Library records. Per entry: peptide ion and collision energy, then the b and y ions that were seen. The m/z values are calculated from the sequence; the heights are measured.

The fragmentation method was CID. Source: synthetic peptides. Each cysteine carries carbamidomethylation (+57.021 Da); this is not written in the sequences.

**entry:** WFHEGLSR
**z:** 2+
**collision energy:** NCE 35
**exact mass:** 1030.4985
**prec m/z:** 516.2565
Ion m/z | height (%) | label
175.12 | 4 | y1
262.15 | 4 | y2
334.15 | 7 | b2
349.68 | 100 | y6^2+
375.24 | 1 | y3
385.68 | 1 | b6^2+
423.22 | 16 | y7^2+
429.20 | 1 | b7^2+
432.26 | 19 | y4
471.21 | 15 | b3
561.30 | 22 | y5
600.26 | 7 | b4
698.36 | 49 | y6
770.36 | 2 | b6
845.43 | 5 | y7
857.39 | 1 | b7

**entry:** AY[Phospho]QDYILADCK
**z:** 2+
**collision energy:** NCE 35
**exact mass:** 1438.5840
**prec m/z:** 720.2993
Ion m/z | height (%) | label
307.14 | 33 | y2
315.07 | 21 | b2
360.19 | 2 | y6^2+
422.17 | 29 | y3
443.13 | 18 | b3
493.21 | 70 | y4
558.16 | 20 | b4
563.27 | 3 | y9^2+
606.29 | 100 | y5
684.78 | 7 | y10^2+
834.31 | 58 | b6
882.44 | 22 | y7
947.39 | 41 | b7
997.47 | 37 | y8
1018.43 | 28 | b8
1125.52 | 24 | y9
1133.46 | 11 | b9
1293.49 | 8 | b10

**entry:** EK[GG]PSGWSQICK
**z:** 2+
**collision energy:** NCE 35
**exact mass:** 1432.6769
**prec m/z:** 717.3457
Ion m/z | height (%) | label
307.14 | 6 | y2
372.19 | 17 | b2
420.23 | 4 | y3
531.76 | 3 | y9^2+
548.29 | 3 | y4
613.29 | 1 | b5
635.32 | 14 | y5
652.82 | 5 | y10^2+
799.37 | 1 | b6
821.40 | 3 | y6
878.42 | 6 | y7
965.45 | 2 | y8
1062.50 | 100 | y9
1127.55 | 2 | b9
1287.58 | 1 | b10

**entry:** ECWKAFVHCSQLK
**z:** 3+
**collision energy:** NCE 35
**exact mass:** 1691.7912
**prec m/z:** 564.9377
Ion m/z | height (%) | label
290.08 | 7 | b2
386.69 | 87 | y6^2+
388.26 | 7 | y3
436.23 | 20 | y7^2+
475.29 | 27 | y4
476.16 | 7 | b3
509.76 | 27 | y8^2+
529.75 | 33 | b8^2+
545.28 | 80 | y9^2+
604.25 | 13 | b4
609.33 | 53 | y10^2+
635.32 | 87 | y5
702.37 | 100 | y11^2+
717.31 | 27 | b11^2+
772.38 | 47 | y6
773.85 | 33 | b12^2+
782.38 | 13 | y12^2+
871.45 | 7 | y7

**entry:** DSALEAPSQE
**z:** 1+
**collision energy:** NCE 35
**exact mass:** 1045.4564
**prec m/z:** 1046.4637
Ion m/z | height (%) | label
363.15 | 2 | y3
460.20 | 100 | y4
531.24 | 37 | y5
587.27 | 11 | b6
660.28 | 7 | y6
684.32 | 2 | b7
771.35 | 3 | b8
773.37 | 7 | y7
844.40 | 4 | y8
899.41 | 33 | b9

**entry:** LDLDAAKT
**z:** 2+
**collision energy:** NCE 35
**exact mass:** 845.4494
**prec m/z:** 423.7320
Ion m/z | height (%) | label
120.07 | 1 | y1
229.12 | 53 | b2
248.16 | 9 | y2
309.68 | 5 | y6^2+
319.20 | 8 | y3
342.20 | 11 | b3
364.20 | 8 | b7^2+
367.19 | 3 | y7^2+
390.23 | 21 | y4
457.23 | 10 | b4
505.26 | 41 | y5
528.27 | 6 | b5
599.30 | 22 | b6
618.35 | 100 | y6
727.40 | 31 | b7
733.37 | 18 | y7